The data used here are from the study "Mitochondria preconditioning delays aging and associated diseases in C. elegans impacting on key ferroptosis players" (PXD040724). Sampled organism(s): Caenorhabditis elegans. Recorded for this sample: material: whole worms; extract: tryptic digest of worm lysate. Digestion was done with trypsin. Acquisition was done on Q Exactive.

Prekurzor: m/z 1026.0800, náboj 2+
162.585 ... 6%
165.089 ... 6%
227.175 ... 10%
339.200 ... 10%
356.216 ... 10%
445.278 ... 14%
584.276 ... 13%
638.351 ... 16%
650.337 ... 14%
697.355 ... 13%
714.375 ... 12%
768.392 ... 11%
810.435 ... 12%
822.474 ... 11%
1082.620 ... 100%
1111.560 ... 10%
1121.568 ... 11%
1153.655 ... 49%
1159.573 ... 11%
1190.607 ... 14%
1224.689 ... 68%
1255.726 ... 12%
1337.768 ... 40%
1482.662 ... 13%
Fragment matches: y4 at 445.278 | y11 at 1082.620 | y12 at 1153.655 | y13 at 1224.689 | y14 at 1337.768 | b2 at 227.175 | b3 at 356.216 | b6 at 714.375 | b5-NH3 at 584.276 | b6-NH3 at 697.355 | b7-NH3 at 810.435 | int APAV at 339.200
Candidate: LLEMNLLAAPAVADAILANK, probability 0.90
Calculated monoisotopic mass: 2050.1496 Da
Cleavages seen: 7 of 19
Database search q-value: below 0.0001
Source protein: Probable clathrin heavy chain 1 (chc-1, P34574)
Taxon: Caenorhabditis elegans
Measured neutral mass: 2050.145 Da
Order not shown by the fragments: M4-L6, P10-I16, L17-K20